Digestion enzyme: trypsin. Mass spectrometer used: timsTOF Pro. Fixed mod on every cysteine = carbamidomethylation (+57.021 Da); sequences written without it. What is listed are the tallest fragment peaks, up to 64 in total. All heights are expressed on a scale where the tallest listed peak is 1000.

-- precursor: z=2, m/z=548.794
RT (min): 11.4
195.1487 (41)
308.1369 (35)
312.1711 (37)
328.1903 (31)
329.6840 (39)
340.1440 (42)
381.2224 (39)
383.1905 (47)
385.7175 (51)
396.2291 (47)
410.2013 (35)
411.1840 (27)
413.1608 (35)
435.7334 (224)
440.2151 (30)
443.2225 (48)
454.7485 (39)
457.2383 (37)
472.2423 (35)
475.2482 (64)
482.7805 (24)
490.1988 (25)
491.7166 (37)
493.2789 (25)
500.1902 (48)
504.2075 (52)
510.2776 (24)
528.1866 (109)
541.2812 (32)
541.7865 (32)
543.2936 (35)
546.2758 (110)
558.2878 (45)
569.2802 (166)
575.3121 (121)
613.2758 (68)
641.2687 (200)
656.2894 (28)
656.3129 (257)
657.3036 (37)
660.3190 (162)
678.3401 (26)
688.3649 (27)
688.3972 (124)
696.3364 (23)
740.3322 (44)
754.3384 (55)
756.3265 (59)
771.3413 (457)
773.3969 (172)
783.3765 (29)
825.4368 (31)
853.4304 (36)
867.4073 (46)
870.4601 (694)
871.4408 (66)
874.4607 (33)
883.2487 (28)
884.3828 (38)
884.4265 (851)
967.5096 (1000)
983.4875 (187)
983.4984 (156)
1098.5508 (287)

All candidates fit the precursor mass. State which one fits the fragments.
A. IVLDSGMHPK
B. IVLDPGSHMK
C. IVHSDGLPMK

A, sequence IVLDSGMHPK. b and y ions matched in the spectrum: 7 for A, 4 for B and 2 for C.

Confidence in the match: confident
Identified fragments: 195.15 = b2-H2O, 381.22 = y3, 413.16 = internal-SGMH, 569.28 = y5, 656.31 = y6, 771.34 = y7, 853.43 = b8, 867.41 = y8-NH3, 884.43 = y8, 983.50 = y9